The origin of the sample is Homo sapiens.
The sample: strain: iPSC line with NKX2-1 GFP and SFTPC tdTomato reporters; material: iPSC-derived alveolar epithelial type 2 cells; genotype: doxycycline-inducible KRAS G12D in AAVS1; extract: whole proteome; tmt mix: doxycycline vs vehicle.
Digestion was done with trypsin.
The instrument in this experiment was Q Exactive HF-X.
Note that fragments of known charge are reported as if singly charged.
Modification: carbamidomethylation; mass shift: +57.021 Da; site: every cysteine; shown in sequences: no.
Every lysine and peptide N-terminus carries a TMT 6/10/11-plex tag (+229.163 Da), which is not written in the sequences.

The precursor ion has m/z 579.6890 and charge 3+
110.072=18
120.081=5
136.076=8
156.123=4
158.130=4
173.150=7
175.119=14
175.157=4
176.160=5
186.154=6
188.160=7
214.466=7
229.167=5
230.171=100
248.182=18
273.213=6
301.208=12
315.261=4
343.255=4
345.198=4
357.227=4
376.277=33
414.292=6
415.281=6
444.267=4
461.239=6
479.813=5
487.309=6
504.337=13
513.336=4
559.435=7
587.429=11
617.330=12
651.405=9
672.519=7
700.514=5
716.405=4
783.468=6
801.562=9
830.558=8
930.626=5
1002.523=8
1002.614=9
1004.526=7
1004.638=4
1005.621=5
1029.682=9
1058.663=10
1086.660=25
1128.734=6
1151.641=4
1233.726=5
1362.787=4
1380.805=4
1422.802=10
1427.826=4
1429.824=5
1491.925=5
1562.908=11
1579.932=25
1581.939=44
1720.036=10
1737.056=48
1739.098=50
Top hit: KLEQEFQK
Confidence: firm, 99%
Precursor mass error: +0.6 ppm
Share of listed intensity explained: 41%
Bonds covered: 6 of 7
Observed mass: 1736.045 Da
Labelled peaks: 376.277 y1, 504.337 y2, 651.405 y3, 587.429 b1, 700.514 b2, 415.281 b3 2+, 1086.660 b5, 1233.726 b6, 487.309 y2-NH3, 559.435 a1, 672.519 a2, 801.562 a3, 1058.663 a5, 1737.056 prec, 120.081 imm(F), 230.171 tag ion